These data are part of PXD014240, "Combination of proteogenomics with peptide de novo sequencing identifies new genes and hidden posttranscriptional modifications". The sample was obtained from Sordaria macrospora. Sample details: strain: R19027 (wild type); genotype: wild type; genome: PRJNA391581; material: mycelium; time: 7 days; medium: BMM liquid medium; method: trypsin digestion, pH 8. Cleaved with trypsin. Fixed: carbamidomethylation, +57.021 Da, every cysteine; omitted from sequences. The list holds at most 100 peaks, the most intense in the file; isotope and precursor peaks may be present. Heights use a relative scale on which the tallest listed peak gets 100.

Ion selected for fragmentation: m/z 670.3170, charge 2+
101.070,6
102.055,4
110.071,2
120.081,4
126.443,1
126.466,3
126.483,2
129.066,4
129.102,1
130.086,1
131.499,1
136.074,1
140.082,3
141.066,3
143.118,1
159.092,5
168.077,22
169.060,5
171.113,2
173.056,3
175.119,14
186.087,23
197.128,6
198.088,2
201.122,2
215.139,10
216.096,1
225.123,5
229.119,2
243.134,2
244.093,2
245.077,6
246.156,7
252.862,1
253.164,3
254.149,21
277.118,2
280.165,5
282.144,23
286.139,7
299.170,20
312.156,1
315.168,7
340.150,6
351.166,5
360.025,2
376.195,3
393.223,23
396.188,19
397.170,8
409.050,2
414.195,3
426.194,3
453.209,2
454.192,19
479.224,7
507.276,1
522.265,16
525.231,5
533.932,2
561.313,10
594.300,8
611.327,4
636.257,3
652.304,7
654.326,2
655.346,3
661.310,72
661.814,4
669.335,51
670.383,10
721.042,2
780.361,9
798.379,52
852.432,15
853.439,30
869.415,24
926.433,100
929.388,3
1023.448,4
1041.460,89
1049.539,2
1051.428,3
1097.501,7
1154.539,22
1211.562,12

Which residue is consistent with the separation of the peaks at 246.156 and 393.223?
The interval measures 147.067 and matches phenylalanine (F), residue mass 147.068.

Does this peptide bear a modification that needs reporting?
Modifications to report: none.

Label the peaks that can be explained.
a1 101.070, E immonium 102.055, F immonium 120.081, internal GA 129.066, internal GI-CO 143.118, b2-H2O 168.077, b2-NH3 169.060, internal GI 171.113, internal DG 173.056, y1 175.119, b2 186.087, internal ID-CO 201.122, internal ID 229.119, internal DGA 244.093, y2 246.156, internal EF 277.118, b3-NH3 282.144, internal GID 286.139, b3 299.170, y3-NH3 376.195, y3 393.223, b4-H2O 396.188, b4-NH3 397.170, b4 414.195, b5-H2O 453.209, b5-NH3 454.192, y4 522.265, b6-NH3 525.231, y5-NH3 652.304, prec-H2O(2+) 661.310, prec-H2O(2+) M+1 661.814, y6-H2O 780.361, y6 798.379, y7 869.415, y8 926.433, y9-H2O 1023.448, y9 1041.460, y10 1154.539, y11 1211.562

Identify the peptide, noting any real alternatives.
{"QGIDGAEFEFAR": 0.99}

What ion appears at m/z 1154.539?
For m/z 1154.539, the assignment is y10: the last 10 residues (IDGAEFEFAR), charge 1+.

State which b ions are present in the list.
b2, b3 and b4.